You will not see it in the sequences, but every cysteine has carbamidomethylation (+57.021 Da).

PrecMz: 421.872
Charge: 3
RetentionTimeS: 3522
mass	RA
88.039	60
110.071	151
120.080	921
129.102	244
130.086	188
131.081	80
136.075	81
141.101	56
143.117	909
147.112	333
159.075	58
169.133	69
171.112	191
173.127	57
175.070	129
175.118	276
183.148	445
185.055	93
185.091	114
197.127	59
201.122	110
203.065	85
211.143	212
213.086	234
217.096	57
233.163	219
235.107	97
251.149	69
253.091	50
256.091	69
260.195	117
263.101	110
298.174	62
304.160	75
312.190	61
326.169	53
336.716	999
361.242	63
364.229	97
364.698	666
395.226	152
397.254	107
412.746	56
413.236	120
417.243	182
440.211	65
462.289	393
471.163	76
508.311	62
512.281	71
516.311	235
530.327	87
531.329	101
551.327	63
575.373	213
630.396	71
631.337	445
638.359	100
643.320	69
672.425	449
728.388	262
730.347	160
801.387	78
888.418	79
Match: LFDSASMDHIK (confidence 99%)
Mods: none
Calculated mass: 1262.5965 Da
Matched intensity: 25%
Cleavages seen: 8 of 10
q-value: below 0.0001
From protein: Eukaryotic translation initiation factor 3 subunit I (EIF3I, A0A671THB7)
Position in protein: 214-224
Species: Sparus aurata
Order not shown by the fragments: L1-D3
Ions assigned:
* 120.080 = imm(F)
* 147.112 = y1+
* 129.102 = y1-H2O+
* 233.163 = a2+
* 130.086 = y1-NH3+
* 730.347 = y6+
* 110.071 = imm(H)
* 260.195 = y2+
* 397.254 = y3+
* 888.418 = y8+
* 801.387 = y7+
* 471.163 = internal SMDH
* 512.281 = y4+
* 643.320 = y5+
* 88.039 = imm(D)
Likely also present: LPDVLER [z=2] - y1+ 175.118, b2+ 211.143, y2+ 304.160, b3+ 326.169, y3+ 417.243, y4+ 516.311, y5+ 631.337, y6+ 728.388

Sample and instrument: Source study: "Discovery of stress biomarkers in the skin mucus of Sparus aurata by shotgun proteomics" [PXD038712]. Species sampled: Sparus aurata. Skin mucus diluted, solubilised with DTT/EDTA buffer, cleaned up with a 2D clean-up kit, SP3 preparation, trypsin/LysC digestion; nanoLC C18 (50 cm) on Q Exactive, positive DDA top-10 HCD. Sample details: material: skin mucus; treatment: hypoxia. The peptides come from proteins digested with trypsin. The instrument used was Q Exactive.